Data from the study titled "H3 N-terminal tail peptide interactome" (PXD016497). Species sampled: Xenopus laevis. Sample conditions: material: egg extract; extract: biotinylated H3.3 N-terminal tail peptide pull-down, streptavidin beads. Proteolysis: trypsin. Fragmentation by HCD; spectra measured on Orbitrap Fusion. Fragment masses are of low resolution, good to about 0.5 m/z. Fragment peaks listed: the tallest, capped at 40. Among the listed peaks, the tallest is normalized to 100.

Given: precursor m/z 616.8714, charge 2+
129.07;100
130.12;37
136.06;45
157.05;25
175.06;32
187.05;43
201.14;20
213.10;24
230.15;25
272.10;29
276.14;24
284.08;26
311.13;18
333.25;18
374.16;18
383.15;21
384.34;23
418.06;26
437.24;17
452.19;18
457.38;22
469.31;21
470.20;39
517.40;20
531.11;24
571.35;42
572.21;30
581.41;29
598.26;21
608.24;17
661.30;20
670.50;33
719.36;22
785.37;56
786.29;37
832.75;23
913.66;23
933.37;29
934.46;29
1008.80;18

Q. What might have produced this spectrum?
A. ATFKDVGLLLR
Est. probability: 99%
Alternative assignments: -

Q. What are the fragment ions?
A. y1-H2O (157.05); y1 (175.06); y3-H2O (383.15); y3-NH3 or y7-H2O²⁺ (384.34); y8²⁺ (457.38); y9²⁺ (531.11); y5 (571.35); y10²⁺ (581.41); y6 (670.50); b7 (719.36); y7 (785.37); y7 iso1 (786.29); y8 (913.66)

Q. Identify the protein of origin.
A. Structural maintenance of chromosomes protein 4 (smc4, P50532), residues 198 to 208 (not unique: other genes encoding it, 3).

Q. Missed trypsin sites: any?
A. No cut occurred after K4, so the count is 1.

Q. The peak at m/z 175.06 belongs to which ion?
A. m/z 175.06 corresponds to y1, i.e. the last residue (R), charge 1+.

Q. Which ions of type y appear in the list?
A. y1, y5, y6, y7, y8, y9 and y10.